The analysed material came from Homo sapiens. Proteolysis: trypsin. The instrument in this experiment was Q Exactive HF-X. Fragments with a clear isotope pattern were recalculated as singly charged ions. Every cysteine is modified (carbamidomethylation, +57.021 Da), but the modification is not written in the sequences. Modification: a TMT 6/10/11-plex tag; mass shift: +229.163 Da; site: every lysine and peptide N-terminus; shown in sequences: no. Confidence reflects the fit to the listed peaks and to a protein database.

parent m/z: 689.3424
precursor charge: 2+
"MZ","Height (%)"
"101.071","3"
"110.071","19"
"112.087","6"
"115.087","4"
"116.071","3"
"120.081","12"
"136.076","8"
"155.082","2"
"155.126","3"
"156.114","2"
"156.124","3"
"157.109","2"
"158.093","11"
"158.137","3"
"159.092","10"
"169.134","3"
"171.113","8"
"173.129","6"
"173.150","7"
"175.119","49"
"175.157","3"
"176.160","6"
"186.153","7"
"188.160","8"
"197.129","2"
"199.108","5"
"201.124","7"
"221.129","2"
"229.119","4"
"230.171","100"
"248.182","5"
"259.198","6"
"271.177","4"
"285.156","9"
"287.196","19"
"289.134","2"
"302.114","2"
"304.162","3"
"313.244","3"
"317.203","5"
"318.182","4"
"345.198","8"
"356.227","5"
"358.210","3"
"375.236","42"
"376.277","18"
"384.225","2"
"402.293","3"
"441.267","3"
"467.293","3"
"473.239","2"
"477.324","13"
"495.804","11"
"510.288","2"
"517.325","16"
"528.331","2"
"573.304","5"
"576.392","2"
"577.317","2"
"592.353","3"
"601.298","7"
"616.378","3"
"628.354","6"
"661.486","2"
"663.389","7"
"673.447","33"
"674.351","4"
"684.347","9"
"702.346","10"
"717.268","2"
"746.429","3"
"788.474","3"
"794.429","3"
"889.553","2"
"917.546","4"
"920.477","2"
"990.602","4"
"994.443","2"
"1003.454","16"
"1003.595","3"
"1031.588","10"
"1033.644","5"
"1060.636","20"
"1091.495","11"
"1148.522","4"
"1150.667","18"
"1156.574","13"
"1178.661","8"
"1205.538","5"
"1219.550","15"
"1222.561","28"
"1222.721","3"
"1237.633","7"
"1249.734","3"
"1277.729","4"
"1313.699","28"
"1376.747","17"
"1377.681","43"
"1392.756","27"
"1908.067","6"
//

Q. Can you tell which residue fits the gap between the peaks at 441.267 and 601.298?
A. Between the peaks lies a gap of 160.031, matching cysteine (C) with carbamidomethylation, for which the residue mass is 160.031.

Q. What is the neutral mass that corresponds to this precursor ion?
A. That works out to 1376.670 Da: (m/z − 1.00728) × 2.

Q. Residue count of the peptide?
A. Residues: 10.

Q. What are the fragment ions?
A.
175.119 → y1 +R
375.236 → y3 +SL
994.443 → y8
1091.495 → y9 +P
287.196 → b1 +G
441.267 → b3 +PG
601.298 → b4 +C
702.346 → b5 +T
1003.454 → b7 +WD
157.109 → y1-H2O
158.093 → y1-NH3
271.177 → y2-NH3
358.210 → y3-NH3
473.239 → y4-NH3
259.198 → a1
573.304 → a4
674.351 → a5
1377.681 → precursor
717.268 → internal PGCTWD
112.087 → imm R-NH3
159.092 → imm W
230.171 → whole tag

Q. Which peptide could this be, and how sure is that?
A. GPGCTWDSLR
P(correct): 0.99